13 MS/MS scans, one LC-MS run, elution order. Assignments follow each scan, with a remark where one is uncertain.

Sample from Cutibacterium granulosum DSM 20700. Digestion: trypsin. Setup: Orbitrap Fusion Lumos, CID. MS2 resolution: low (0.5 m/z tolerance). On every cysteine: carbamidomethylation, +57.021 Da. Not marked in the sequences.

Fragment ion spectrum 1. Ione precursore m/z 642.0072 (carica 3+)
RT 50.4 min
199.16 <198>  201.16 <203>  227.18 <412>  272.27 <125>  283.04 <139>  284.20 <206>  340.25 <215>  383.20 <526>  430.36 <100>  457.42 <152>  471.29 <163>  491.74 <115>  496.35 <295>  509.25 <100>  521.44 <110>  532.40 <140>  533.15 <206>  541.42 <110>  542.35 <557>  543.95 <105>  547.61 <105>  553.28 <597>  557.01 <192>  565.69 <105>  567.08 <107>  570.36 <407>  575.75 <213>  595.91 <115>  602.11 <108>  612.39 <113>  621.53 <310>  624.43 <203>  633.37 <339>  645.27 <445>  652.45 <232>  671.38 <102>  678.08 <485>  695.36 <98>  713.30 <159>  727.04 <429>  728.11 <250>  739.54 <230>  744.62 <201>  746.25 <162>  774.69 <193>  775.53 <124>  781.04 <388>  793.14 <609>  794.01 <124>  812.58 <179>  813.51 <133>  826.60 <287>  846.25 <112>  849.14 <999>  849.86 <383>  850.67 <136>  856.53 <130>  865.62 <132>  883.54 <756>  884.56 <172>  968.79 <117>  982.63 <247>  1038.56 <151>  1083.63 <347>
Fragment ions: 199.16 is a2, 227.18 is b2, 340.25 is b3, 471.29 is b4, 532.40 is b9^2+, 533.15 is y5, 557.01 is y10^2+, 570.36 is b5, 621.53 is y11^2+, 678.08 is y12^2+, 793.14 is y14^2+, 812.58 is b7, 849.14 is y15^2+
Peptide call: IIIMVLENHQQ[Deamidated]ADGSVR (45%); or IIIMVLENHQ[Deamidated]QADGSVR (40%); or IIIMVLEN[Deamidated]HQQADGSVR (10%)
The doubt is over which residue is modified.

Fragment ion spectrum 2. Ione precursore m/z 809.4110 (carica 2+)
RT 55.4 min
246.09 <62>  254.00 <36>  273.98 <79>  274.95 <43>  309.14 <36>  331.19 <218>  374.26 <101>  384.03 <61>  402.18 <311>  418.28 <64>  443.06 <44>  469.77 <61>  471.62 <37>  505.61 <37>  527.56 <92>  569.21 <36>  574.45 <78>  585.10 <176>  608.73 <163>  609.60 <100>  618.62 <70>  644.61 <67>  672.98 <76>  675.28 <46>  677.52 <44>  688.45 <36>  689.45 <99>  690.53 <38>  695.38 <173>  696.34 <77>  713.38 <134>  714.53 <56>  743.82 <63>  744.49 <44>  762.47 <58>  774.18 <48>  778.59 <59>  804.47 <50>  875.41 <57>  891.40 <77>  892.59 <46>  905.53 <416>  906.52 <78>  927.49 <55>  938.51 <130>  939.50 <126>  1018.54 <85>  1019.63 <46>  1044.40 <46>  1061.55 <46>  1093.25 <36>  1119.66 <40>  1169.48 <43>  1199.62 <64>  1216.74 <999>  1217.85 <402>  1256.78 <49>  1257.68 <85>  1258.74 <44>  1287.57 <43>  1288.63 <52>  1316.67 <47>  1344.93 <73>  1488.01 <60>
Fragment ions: 246.09 is a2, 331.19 is b3 or y3, 374.26 is a4, 402.18 is b4, 418.28 is y4, 574.45 is y6, 608.73 is y12^2+, 672.98 is y14^2+, 689.45 is y7, 690.53 is y7 isotope, 695.38 is b7-18, 713.38 is b7, 714.53 is b7 isotope, 804.47 is y8, 905.53 is y9, 906.52 is y9 isotope, 1018.54 is y10, 1019.63 is y10 isotope, 1044.40 is b10, 1119.66 is y11, 1199.62 is y12-17, 1216.74 is y12, 1217.85 is y12 isotope, 1287.57 is b13
Peptide call: SWGAPTITN[Deamidated]DGVSIAK (98%)

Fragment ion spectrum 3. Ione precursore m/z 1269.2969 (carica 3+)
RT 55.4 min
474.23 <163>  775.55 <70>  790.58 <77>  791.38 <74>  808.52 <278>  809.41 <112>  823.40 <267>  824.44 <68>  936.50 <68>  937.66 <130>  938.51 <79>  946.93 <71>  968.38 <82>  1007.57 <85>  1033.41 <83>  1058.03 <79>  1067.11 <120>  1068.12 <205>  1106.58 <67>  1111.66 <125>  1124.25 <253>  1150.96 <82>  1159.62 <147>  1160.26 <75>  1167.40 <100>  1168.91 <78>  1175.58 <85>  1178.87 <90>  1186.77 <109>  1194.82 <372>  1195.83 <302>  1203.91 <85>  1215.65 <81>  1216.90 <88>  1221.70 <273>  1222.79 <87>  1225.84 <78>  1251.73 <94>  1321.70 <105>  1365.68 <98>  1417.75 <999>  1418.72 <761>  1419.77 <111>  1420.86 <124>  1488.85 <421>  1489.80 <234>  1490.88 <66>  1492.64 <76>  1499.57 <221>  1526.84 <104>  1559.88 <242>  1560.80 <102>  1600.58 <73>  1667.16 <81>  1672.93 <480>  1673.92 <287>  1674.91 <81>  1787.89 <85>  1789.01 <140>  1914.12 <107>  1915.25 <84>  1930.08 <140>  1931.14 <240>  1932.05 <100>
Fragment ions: 474.23 is y4, 790.58 is b7-18, 808.52 is b7, 809.41 is b7 isotope, 823.40 is y7, 824.44 is y7 isotope, 936.50 is y8, 1007.57 is y9, 1058.03 is b20-18^2+, 1067.11 is b20^2+, 1111.66 is b32^3+, 1175.58 is y11-18, 1194.82 is b23^2+, 1221.70 is b11, 1222.79 is b11 isotope, 1321.70 is y12, 1418.72 is y13, 1419.77 is y13 isotope, 1489.80 is y14, 1492.64 is b29^2+, 1499.57 is y29^2+, 1526.84 is b30-18^2+, 1560.80 is y15, 1600.58 is b31-18^2+, 1667.16 is b32^2+, 1673.92 is y16, 1674.91 is y16 isotope, 1787.89 is b34^2+, 1789.01 is y17
Peptide call: KPLRTPDGENLPHSAFDAADLAAPQAN[Deamidated]ALSFDNQGR (50%); or KPLRTPDGENLPHSAFDAADLAAPQ[Deamidated]ANALSFDNQGR (25%); or something else (25%)
The doubt is over which residue is modified.

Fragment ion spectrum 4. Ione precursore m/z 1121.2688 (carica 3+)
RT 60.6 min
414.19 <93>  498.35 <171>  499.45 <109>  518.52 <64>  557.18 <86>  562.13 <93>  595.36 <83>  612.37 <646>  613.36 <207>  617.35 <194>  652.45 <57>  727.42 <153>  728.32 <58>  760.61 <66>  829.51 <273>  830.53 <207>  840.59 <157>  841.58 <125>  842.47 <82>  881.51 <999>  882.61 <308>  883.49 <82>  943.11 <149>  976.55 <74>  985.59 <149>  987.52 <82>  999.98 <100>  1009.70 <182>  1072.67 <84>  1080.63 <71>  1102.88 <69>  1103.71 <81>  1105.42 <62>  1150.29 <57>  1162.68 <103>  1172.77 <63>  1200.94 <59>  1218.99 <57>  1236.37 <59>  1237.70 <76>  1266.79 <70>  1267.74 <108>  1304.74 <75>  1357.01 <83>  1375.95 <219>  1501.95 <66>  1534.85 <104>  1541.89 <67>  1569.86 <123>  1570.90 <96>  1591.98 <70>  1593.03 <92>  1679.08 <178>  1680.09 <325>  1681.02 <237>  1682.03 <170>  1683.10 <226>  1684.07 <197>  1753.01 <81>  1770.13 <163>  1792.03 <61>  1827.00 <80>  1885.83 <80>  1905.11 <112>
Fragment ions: 498.35 is y4, 562.13 is y10^2+, 595.36 is y5-17, 612.37 is y5, 613.36 is y5 isotope, 617.35 is b5, 727.42 is y6, 728.32 is y6 isotope, 829.51 is b7, 881.51 is y8, 882.61 is y8 isotope, 985.59 is b9, 1009.70 is y9, 1072.67 is b10, 1172.77 is a11, 1237.70 is y11, 1266.79 is y25^2+, 1534.85 is y14, 1541.89 is a15, 1569.86 is b15, 1570.90 is b15 isotope, 1591.98 is y15, 1683.10 is b16, 1684.07 is b16 isotope, 1753.01 is b17-17, 1770.13 is b17, 1792.03 is y17, 1827.00 is b18, 1905.11 is y18
Peptide call: RYIIAPDGVSQGQAILSGPEADIKPGN[Deamidated]NLPLR with an M+1 precursor (80%); or something else (20%)

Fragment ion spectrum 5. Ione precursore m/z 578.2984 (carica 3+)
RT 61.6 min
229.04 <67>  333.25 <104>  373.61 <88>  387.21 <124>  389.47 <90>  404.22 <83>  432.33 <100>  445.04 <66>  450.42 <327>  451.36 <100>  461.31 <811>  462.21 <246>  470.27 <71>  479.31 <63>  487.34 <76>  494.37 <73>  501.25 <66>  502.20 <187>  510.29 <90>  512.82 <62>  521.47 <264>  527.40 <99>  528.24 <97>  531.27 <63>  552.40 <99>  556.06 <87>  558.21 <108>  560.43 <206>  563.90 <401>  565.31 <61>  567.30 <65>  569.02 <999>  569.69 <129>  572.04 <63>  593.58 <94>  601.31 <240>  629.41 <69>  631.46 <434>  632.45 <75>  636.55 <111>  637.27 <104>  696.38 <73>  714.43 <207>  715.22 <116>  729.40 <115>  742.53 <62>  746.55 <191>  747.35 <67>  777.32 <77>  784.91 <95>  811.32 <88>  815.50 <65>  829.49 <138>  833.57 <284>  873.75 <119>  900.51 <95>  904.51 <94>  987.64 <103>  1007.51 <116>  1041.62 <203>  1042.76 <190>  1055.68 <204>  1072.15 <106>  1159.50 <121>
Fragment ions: 333.25 is y3, 373.61 is y8^2+, 404.22 is y4, 461.31 is y5, 462.21 is y5 isotope, 470.27 is b4-18, 494.37 is b9^2+, 510.29 is y11^2+, 601.31 is b5, 631.46 is y7, 632.45 is y7 isotope, 696.38 is b6-18, 714.43 is b6, 729.40 is y8-17, 746.55 is y8, 747.35 is y8 isotope, 784.91 is b16-18^2+, 815.50 is y9-18, 829.49 is b7, 833.57 is y9, 900.51 is b8, 904.51 is y10, 987.64 is b9, 1159.50 is b11
Peptide call: LMNEILDASN[Deamidated]GLGASVK (98%)

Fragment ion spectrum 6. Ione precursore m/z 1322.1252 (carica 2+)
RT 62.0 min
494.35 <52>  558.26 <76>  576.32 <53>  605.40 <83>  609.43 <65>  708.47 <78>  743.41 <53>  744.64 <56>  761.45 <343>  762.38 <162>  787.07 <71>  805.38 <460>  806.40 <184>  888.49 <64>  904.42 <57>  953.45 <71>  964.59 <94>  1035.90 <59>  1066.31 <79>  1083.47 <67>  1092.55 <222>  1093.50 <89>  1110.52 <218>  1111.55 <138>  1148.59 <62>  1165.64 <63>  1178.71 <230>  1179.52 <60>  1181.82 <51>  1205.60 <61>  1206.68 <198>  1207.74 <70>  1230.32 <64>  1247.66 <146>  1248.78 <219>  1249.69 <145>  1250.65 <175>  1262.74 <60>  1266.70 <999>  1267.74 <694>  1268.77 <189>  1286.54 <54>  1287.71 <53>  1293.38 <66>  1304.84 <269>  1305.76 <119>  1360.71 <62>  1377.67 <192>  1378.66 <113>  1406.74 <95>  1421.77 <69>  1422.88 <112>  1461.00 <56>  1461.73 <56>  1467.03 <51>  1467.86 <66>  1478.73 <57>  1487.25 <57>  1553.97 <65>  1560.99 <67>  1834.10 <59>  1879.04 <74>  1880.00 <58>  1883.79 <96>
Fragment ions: 743.41 is y6-18, 761.45 is y6, 762.38 is y6 isotope, 964.59 is b8, 1148.59 is b10-17, 1165.64 is b10, 1248.78 is y11-18, 1249.69 is y11-18 isotope, 1262.74 is b11, 1266.70 is y11, 1267.74 is y11 isotope, 1360.71 is b12-17, 1377.67 is b12, 1378.66 is b12 isotope, 1406.74 is a13, 1461.73 is y13-17, 1478.73 is y13
Peptide call: GMWVVPMYSNPN[Deamidated]GAVYDETTVRR (85%); or something else (15%)

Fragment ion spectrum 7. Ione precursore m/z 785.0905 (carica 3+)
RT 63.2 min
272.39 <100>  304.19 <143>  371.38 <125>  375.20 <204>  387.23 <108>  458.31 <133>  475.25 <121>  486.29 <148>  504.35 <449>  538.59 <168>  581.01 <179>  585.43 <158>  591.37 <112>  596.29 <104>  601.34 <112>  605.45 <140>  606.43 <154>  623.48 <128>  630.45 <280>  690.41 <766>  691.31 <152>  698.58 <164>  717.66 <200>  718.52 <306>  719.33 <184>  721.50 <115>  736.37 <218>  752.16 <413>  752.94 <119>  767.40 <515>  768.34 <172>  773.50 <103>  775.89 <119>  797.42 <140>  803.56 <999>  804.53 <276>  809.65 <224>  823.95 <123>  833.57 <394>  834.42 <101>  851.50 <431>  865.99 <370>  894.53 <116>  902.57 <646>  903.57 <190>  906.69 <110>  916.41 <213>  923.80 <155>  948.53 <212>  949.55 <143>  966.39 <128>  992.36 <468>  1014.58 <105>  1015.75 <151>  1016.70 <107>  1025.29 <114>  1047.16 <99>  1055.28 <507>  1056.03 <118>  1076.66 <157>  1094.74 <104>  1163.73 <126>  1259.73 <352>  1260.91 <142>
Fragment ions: 371.38 is b3, 375.20 is y3, 486.29 is y4-18, 504.35 is y4, 596.29 is b10^2+, 623.48 is b5, 630.45 is y10^2+, 690.41 is y5, 691.31 is y5 isotope, 717.66 is b12-18^2+, 736.37 is b6, 752.16 is y12^2+, 775.89 is b13^2+, 803.56 is y6, 804.53 is y6 isotope, 809.65 is y13^2+, 851.50 is b7, 865.99 is y14^2+, 902.57 is y7, 903.57 is y7 isotope, 923.80 is y15^2+, 948.53 is b8-18, 949.55 is b8-18 isotope, 992.36 is y16^2+, 1015.75 is y8, 1016.70 is y8 isotope, 1056.03 is y17^2+, 1094.74 is b9, 1259.73 is y10, 1260.91 is y10 isotope
Peptide call: EIKHDLN[Deamidated]DKPFLVIWEVTR (98%)

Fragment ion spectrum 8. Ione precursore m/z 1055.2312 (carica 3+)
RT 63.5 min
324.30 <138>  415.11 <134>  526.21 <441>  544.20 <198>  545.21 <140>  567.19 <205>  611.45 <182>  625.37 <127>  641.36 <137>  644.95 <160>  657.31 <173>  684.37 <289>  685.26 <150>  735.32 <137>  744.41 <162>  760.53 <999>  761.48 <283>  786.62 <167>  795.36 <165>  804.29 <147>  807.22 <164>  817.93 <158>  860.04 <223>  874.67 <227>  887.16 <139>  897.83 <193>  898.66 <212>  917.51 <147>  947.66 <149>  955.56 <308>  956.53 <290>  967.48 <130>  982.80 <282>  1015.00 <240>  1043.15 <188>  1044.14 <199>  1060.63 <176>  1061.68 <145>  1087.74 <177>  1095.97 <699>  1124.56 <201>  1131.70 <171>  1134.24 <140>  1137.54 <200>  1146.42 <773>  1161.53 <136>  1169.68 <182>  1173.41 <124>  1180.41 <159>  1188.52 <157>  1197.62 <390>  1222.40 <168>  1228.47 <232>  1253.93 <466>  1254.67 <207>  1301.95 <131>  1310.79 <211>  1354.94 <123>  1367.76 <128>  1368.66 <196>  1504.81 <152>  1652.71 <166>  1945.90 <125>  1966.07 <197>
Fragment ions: 526.21 is b4-18, 544.20 is b4, 657.31 is b5, 744.41 is b6, 760.53 is y6, 761.48 is y6 isotope, 807.22 is y20^3+, 817.93 is y13^2+, 955.56 is b8-18, 982.80 is y16^2+, 1043.15 is b18-18^2+, 1060.63 is y8, 1061.68 is y8 isotope, 1095.97 is y18^2+, 1124.56 is b19-18^2+, 1146.42 is y19^2+, 1197.62 is y9, 1253.93 is y21^2+, 1310.79 is y10, 1367.76 is y23^2+, 1966.07 is b17
Peptide call: ELWDLSQTPESSRPLLLHYHPLVIYR with an M+1 precursor (90%)

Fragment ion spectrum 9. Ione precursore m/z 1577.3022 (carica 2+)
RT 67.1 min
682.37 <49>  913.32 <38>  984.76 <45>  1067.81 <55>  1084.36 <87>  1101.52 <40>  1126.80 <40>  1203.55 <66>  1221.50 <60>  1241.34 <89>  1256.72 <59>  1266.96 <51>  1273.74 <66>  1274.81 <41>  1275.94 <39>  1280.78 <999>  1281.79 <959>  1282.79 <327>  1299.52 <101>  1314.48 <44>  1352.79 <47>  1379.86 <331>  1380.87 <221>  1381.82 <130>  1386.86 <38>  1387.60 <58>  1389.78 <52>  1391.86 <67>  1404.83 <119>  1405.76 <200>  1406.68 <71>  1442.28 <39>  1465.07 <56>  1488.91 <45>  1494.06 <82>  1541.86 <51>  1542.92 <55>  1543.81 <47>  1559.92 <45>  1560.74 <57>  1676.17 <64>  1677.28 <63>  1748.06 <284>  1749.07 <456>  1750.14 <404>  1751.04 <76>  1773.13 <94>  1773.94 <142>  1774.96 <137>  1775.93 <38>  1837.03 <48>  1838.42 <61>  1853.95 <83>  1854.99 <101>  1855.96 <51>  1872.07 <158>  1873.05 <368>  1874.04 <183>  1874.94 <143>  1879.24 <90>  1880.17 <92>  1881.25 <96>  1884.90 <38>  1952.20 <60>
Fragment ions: 1101.52 is b11, 1241.34 is y25-18^2+, 1256.72 is b13-17, 1273.74 is b13, 1274.81 is b13 isotope, 1380.87 is y13, 1381.82 is y13 isotope, 1386.86 is b14-18, 1404.83 is b14, 1494.06 is y14, 1749.07 is y17, 1750.14 is y17 isotope, 1773.13 is b18, 1853.95 is b19-18, 1872.07 is b19, 1880.17 is y18, 1881.25 is y18 isotope, 1952.20 is b20-17
Peptide call: LVDQTPSSSDATAMPSAIVPGPESQLLVAN[Deamidated]R with an M+1 precursor (30%); or LVDQ[Deamidated]TPSSSDATAMPSAIVPGPESQLLVANR with an M+1 precursor (15%); or LVDQTPSSSDATAMPSAIVPGPESQ[Deamidated]LLVANR with an M+1 precursor (10%); or something else (45%)

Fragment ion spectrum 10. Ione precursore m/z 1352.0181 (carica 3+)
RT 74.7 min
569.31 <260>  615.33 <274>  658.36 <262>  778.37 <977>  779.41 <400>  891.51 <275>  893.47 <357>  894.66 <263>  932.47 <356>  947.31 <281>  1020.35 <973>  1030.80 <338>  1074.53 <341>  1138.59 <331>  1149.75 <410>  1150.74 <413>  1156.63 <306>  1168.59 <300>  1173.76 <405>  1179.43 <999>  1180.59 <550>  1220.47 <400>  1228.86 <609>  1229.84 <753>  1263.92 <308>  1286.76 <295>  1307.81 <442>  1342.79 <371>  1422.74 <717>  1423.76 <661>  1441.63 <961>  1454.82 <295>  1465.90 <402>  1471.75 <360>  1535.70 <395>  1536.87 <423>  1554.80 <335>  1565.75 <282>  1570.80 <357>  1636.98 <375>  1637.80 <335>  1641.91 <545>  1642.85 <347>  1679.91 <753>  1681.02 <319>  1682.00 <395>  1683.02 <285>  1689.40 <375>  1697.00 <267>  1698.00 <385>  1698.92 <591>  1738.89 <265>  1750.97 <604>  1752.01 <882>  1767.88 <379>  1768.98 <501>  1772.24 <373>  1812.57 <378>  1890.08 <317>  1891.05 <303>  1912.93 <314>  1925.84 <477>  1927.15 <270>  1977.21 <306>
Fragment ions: 893.47 is y8, 894.66 is y8 isotope, 1030.80 is y19^2+ or y9, 1179.43 is y22^2+, 1228.86 is y11 or y34^3+, 1286.76 is y24^2+, 1441.63 is y27^2+, 1454.82 is a13 or y13-18, 1697.00 is b15, 1738.89 is b32-18^2+, 1767.88 is b16, 1768.98 is y33^2+
Peptide call: QLEFNLGFSHPVIVDAPEGITFAVEN[Deamidated]PTHFSVQGIDK (25%); or QLEFNLGFSHPVIVDAPEGITFAVENPTHFSVQGIDK with an M+1 precursor (20%); or QLEFNLGFSHPVIVDAPEGITFAVENPTHFSVQ[Deamidated]GIDK (5%); or something else (50%)

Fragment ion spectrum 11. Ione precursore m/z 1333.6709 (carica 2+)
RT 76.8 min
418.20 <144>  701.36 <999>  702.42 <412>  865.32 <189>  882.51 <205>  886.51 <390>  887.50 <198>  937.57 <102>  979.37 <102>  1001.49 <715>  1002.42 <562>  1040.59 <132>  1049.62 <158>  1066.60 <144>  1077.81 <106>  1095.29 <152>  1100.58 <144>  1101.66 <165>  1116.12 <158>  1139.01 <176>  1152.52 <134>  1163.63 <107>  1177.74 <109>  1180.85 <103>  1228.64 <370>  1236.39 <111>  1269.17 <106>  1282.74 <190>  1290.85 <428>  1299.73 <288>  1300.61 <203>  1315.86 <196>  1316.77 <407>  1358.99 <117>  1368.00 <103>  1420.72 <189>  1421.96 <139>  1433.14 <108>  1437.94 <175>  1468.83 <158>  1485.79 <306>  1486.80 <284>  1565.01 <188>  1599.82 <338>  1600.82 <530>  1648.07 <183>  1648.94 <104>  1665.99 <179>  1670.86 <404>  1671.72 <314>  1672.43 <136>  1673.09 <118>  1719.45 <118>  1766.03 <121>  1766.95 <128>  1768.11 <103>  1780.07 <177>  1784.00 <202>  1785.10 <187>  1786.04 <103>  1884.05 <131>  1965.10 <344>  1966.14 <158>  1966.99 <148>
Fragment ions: 418.20 is y3, 701.36 is y5, 702.42 is y5 isotope, 882.51 is b9, 886.51 is y7, 887.50 is y7 isotope, 1001.49 is y8, 1002.42 is y8 isotope, 1049.62 is b11-17, 1066.60 is b11, 1100.58 is y9, 1163.63 is b12-17, 1180.85 is b12, 1228.64 is y10, 1282.74 is y11-17, 1299.73 is y11, 1300.61 is y11 isotope, 1420.72 is b14-17, 1437.94 is b14, 1468.83 is y12-17, 1485.79 is y12, 1486.80 is y12 isotope, 1599.82 is y13, 1670.86 is y14, 1671.72 is y14 isotope, 1780.07 is b17, 1784.00 is y15, 1785.10 is y15 isotope, 1965.10 is b19, 1966.14 is b19 isotope
Peptide call: LNEGGALQVLANWAQVDGQPWQDR with an M+1 precursor (70%); or LNEGGALQVLAN[Deamidated]WAQVDGQPWQDR (20%)
Either deamidation, or the instrument picked a heavier isotope.

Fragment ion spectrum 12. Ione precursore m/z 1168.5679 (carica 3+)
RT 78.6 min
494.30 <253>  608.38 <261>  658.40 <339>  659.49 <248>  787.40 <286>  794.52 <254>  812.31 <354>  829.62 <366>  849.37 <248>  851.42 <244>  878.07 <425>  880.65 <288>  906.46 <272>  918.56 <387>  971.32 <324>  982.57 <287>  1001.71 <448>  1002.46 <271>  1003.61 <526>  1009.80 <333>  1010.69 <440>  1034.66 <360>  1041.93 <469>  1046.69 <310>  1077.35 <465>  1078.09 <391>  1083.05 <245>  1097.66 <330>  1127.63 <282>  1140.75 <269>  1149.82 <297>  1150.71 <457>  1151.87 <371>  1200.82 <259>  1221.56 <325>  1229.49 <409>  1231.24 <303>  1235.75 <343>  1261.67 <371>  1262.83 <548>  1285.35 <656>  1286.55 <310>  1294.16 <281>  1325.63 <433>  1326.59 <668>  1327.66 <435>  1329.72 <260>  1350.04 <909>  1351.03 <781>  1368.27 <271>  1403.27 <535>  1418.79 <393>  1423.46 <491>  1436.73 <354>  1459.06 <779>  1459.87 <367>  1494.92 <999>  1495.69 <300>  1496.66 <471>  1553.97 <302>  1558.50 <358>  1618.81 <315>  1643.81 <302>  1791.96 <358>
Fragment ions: 658.40 is b9, 787.40 is b10-18, 849.37 is y8, 918.56 is b11, 1034.66 is y19^2+, 1046.69 is b12, 1078.09 is y20^2+, 1127.63 is y21^2+, 1229.49 is y23^2+, 1261.67 is y12, 1436.73 is b16, 1494.92 is y28^2+
Peptide call: AGGAMGAAAFLQGFVSPQ[Deamidated]ADWAHLDIAGPAFNESK (55%); or AGGAMGAAAFLQGFVSPQADWAHLDIAGPAFN[Deamidated]ESK (10%); or something else (35%)
The doubt is over which residue is modified.

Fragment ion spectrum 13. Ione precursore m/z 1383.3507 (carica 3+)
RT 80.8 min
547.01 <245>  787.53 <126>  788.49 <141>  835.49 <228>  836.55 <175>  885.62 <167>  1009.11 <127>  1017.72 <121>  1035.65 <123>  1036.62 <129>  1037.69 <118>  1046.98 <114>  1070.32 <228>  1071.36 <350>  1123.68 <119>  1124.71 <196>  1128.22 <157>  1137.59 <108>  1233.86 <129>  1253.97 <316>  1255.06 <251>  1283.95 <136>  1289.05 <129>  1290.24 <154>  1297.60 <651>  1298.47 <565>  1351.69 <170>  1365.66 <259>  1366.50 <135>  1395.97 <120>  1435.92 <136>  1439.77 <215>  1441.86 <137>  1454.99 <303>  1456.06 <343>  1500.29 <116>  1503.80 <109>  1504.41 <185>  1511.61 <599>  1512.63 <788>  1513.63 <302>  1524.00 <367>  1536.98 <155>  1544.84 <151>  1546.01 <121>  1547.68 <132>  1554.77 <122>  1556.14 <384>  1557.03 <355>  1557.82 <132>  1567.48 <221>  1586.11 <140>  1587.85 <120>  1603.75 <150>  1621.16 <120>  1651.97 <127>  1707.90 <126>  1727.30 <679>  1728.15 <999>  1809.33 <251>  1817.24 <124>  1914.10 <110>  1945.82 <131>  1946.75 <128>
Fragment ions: 787.53 is y6, 1124.71 is b20^2+, 1128.22 is y19^2+, 1253.97 is b22-18^2+, 1297.60 is y22^2+, 1351.69 is b11-18, 1439.77 is y25^2+, 1504.41 is y26^2+, 1554.77 is b13, 1586.11 is y27^2+, 1621.16 is y28^2+, 1727.30 is y30^2+, 1809.33 is y31^2+, 1914.10 is b33-18^2+
Peptide call: WTLMYPDAYEVGQPNQGLAILYEVLN[Deamidated]EHDWILAER (50%); or WTLMYPDAYEVGQPN[Deamidated]QGLAILYEVLNEHDWILAER (10%); or WTLMYPDAYEVGQPNQ[Deamidated]GLAILYEVLNEHDWILAER (5%); or something else (35%)
The doubt is over which residue is modified.